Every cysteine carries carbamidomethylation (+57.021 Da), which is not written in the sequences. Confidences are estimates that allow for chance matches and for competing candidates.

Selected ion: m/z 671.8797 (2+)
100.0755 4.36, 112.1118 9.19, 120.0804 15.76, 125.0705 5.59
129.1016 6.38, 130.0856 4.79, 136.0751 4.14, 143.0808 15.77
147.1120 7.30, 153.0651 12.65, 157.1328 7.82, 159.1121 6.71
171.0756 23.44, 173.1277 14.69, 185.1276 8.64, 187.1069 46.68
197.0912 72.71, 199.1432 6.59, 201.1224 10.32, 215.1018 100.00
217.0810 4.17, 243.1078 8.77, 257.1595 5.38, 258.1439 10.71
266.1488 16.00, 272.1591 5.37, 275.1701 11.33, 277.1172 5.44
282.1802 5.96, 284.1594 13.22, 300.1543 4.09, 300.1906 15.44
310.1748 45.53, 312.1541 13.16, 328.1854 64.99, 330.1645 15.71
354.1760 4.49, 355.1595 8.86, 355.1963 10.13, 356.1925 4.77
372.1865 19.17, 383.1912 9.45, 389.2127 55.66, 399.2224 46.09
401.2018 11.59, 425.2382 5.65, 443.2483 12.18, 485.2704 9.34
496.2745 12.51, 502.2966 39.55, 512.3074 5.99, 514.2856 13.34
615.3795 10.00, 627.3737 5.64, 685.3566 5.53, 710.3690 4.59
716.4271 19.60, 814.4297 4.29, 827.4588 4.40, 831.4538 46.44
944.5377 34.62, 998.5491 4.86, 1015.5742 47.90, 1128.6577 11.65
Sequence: [Delta:H(2)C(2)]-TSIAIDTIINQK
Est. probability: 0.90
Monoisotopic mass: 1341.7504 Da
Error: -4.1 ppm
Backbone bonds with an ion: 10 of 11
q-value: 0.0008
Protein: ATP synthase F(1) complex subunit alpha, mitochondrial (Atp5f1a, Q03265)
Species: Mus musculus
Precursor neutral mass: 1341.745 Da
Order taken from the database: T1-S2
Peaks accounted for:
| m/z | ion |
|---|---|
| 100.08 | a1 |
| 129.10 | y1-H2O |
| 130.09 | y1-NH3 |
| 147.11 | y1 |
| 157.13 | internal IA-CO |
| 173.13 | internal SI-CO |
| 185.13 | internal IA |
| 187.11 | a2 |
| 197.09 | b2-H2O |
| 201.12 | internal SI |
| 215.10 | b2 |
| 217.08 | internal DT |
| 243.11 | internal NQ |
| 257.16 | y2-H2O |
| 258.14 | y2-NH3 |
| 272.16 | internal SIA |
| 275.17 | y2 |
| 300.15 | internal AID |
| 300.19 | a3 |
| 310.17 | b3-H2O |
| 312.15 | internal IDT-H2O |
| 328.19 | b3 |
| 330.16 | internal IDT |
| 356.19 | internal INQ |
| 372.19 | y3-NH3 |
| 389.21 | y3 |
| 399.22 | b4 |
| 401.20 | internal AIDT |
| 443.25 | internal IDTI |
| 485.27 | y4-NH3 |
| 502.30 | y4 |
| 512.31 | b5 |
| 615.38 | y5 |
| 710.37 | b7-H2O |
| 716.43 | y6 |
| 814.43 | y7-NH3 |
| 831.45 | y7 |
| 944.54 | y8 |
| 998.55 | y9-NH3 |
| 1015.57 | y9 |
| 1128.66 | y10 |

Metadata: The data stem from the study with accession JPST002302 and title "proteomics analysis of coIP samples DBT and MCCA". The sample was sourced from Mus musculus. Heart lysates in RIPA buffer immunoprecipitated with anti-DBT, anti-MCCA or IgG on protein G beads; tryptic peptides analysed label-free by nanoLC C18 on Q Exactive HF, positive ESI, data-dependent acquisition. Recorded for this sample: genotype: wild type; treatment: anti-DBT antibody pull-down. Proteolysis was carried out with trypsin. Fragmentation was done with HCD.